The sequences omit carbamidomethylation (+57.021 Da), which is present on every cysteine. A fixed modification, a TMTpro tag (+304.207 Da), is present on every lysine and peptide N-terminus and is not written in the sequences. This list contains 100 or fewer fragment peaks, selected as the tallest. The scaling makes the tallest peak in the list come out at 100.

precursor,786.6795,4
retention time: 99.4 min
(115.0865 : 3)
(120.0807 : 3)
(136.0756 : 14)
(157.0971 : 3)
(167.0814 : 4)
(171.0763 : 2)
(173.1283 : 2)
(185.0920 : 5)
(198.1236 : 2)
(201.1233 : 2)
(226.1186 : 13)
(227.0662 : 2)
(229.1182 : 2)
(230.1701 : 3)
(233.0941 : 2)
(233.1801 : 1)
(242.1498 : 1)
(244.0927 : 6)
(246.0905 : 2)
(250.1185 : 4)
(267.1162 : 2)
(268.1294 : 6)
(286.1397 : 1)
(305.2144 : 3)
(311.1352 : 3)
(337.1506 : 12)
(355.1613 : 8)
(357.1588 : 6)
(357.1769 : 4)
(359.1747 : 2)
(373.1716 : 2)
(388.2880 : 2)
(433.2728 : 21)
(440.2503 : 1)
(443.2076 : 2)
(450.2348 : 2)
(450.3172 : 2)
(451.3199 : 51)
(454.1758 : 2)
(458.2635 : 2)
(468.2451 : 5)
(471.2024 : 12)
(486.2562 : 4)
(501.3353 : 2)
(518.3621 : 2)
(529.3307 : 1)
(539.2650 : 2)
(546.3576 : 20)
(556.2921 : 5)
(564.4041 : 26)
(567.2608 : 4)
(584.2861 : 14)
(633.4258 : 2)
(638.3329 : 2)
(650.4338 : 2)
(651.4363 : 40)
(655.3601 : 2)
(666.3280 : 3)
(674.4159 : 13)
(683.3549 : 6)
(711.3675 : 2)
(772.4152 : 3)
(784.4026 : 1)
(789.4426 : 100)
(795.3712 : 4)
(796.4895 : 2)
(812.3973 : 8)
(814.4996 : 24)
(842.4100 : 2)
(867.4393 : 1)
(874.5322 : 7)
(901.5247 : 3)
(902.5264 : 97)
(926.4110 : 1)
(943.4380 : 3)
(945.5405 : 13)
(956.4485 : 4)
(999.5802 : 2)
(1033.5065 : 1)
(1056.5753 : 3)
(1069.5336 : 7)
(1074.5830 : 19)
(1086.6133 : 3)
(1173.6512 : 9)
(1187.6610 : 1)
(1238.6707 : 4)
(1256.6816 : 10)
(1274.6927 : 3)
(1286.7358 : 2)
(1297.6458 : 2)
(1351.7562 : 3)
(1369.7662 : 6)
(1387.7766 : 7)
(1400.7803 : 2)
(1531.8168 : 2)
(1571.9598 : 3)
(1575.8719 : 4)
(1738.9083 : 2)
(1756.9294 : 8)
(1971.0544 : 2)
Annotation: 451.3199 y1, 564.4041 y2, 651.4363 y3, 814.4996 y4, 945.5405 y5, 1074.5830 y6, 1173.6512 y7, 1286.7358 y8, 1400.7803 y9, 1531.8168 y10, 1756.9294 y12, 433.2728 b1, 546.3576 b2, 674.4159 b3, 789.4426 b4, 902.5264 b5, 999.5802 b6, 1086.6133 b7, 1187.6610 b8, 1274.6927 b9, 1387.7766 b10, 1971.0544 b15, 633.4258 y3-H2O, 796.4895 y4-H2O, 1056.5753 y6-H2O, 1738.9083 y12-H2O, 529.3307 b2-NH3, 772.4152 b4-NH3, 1256.6816 b9-H2O, 1369.7662 b10-H2O, 518.3621 a2, 874.5322 a5, 157.0971 internal-PS-CO, 167.0814 internal-PS-H2O, 173.1283 internal-SL-CO, 185.0920 internal-PS, 198.1236 internal-PQ-CO, 201.1233 internal-SL, 226.1186 internal-PQ, 229.1182 internal-DL, 242.1498 internal-IQ, 244.0927 internal-QD, 246.0905 internal-MN, 268.1294 internal-PST-H2O, 286.1397 internal-PST, 357.1588 internal-PQM, 357.1769 internal-IQD, 359.1747 internal-MNL, 373.1716 internal-PSTS, 471.2024 internal-PQMN, 486.2562 internal-PSTSL, 584.2861 internal-PQMNL, 683.3549 internal-PQMNLV, 136.0756 imm. Y, 305.2144 whole tag
Peptide: QIQDLPSTSLPQMNLVEMYSLK
Estimated probability: 0.99
Modifications: only the fixed ones
Chemical formula: C127[13C]14H233N29[15N]4O42S2
Calculated monoisotopic mass: 3142.6903 Da
Error: -0.5 ppm
Bond coverage: 20 of 21
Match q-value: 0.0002
From protein: Choline/ethanolamine kinase (Chkb, O54783)
Location: 198-219
Neutral mass: 3142.689 Da
Residues whose order the peaks leave open: P11-Q12

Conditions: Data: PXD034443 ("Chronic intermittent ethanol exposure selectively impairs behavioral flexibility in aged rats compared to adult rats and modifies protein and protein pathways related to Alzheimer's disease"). In terms of species, the sample is from Rattus norvegicus. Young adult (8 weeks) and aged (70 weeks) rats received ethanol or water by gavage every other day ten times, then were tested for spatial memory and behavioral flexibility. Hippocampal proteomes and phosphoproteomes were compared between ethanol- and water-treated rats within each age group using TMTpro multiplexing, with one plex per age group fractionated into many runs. Recorded for this sample: material: hippocampus; time: young adult (8 weeks old at start); tmt mix: ethanol gavage and water gavage rats; fraction: 10. Proteins were subjected to digestion with trypsin. These spectra were measured on Q Exactive HF.